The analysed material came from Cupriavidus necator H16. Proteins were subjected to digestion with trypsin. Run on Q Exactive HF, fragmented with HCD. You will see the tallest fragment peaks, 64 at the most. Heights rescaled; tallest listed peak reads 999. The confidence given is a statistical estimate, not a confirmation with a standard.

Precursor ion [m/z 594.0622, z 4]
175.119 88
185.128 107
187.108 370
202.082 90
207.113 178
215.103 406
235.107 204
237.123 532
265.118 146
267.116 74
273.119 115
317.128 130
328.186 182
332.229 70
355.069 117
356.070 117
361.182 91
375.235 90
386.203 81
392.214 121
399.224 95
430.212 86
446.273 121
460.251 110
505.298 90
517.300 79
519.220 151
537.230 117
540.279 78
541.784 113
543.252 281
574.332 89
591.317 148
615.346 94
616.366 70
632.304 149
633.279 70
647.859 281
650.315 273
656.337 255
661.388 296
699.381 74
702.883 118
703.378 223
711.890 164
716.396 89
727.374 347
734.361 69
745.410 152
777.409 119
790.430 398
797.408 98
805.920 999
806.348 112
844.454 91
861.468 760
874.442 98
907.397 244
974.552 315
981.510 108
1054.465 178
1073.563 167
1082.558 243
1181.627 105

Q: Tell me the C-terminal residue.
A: K, lysine.

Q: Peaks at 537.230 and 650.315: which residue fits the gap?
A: The distance between the peaks is 113.085, which fits the residue mass of leucine or isoleucine (L/I), 113.084.

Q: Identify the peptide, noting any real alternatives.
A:
* TYASNILGMQLVTHQTGPEGKK: 99%

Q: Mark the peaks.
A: {"a2": 237.123, "b2": 265.118, "internal ASN": 273.119, "internal GMQ": 317.128, "y3": 332.229, "internal ASNI": 386.203, "internal LGMQ": 430.212, "b5-H2O": 519.220, "b5": 537.230, "y10++": 541.784, "y11++": 591.317, "y6": 615.346, "b6-H2O": 632.304, "y12++": 647.859, "b6": 650.315, "y13-H2O++": 702.883, "y13-NH3++": 703.378, "y13++": 711.890, "y7": 716.396, "y14++": 777.409, "y15-NH3++": 797.408, "y15++": 805.920, "y8": 844.454, "y9": 981.510, "y10": 1082.558, "y11": 1181.627}
Likely interfering peptide: HMVLAAAETHPDIPIVLHQDHGSSPAVC(+57.02)QASIR (6+), giving y1 175.119, y3 375.235, y4 446.273, y5 574.332, y6 734.361